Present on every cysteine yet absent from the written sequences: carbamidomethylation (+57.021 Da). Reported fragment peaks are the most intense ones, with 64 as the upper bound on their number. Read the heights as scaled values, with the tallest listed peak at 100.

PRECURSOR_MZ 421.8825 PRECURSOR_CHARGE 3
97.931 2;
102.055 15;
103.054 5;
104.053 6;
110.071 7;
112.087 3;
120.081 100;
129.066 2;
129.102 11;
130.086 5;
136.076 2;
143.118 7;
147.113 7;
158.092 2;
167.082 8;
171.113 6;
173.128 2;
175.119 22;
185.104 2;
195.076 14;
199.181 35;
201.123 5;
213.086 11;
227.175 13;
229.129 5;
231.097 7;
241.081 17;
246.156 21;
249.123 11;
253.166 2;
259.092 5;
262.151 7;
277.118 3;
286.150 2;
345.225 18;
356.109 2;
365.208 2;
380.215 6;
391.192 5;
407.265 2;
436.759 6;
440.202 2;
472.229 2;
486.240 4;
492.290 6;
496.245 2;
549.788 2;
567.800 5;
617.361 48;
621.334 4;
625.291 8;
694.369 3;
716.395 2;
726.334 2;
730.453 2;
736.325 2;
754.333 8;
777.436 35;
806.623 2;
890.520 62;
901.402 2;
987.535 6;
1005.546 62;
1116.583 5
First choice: EEDLREFVAR
Probability correct: 99%
Modified residues: none | Chemical formula: C54H86N16O19 | Calculated mass: 1262.6255 Da | Mass error: +0.1 ppm | Intensity explained: 67% | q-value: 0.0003 | Protein: Uncharacterized protein (NEMVEDRAFT_v1g114899, A7SE54) | Location: 220-229 | Measured neutral mass: 1262.626 Da
Interpreted peaks:
102.055 → a1
112.087 → Imm-R-NH3
120.081 → Imm-F
143.118 → int(VA-CO)
158.092 → y1-NH3
171.113 → int(VA)
175.119 → y1
229.129 → y2-NH3
231.097 → a2
241.081 → b2-H2O
246.156 → y2
249.123 → int(EF-CO)
259.092 → b2
277.118 → int(EF)
286.150 → int(RE)
345.225 → y3
356.109 → b3-H2O
380.215 → y6-H2O^2
436.759 → y7-H2O^2
492.290 → y4
567.800 → y9^2
621.334 → y5
625.291 → b5-H2O
754.333 → b6-H2O
777.436 → y6
890.520 → y7
901.402 → b7-H2O
987.535 → y8-H2O
1005.546 → y8
1116.583 → y9-H2O

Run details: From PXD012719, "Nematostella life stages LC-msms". Species sampled: Nematostella vectensis. The proteins were cleaved with trypsin. Spectra from Q Exactive. Fragment m/z values are singly charged equivalents where a charge could be assigned, and as recorded otherwise.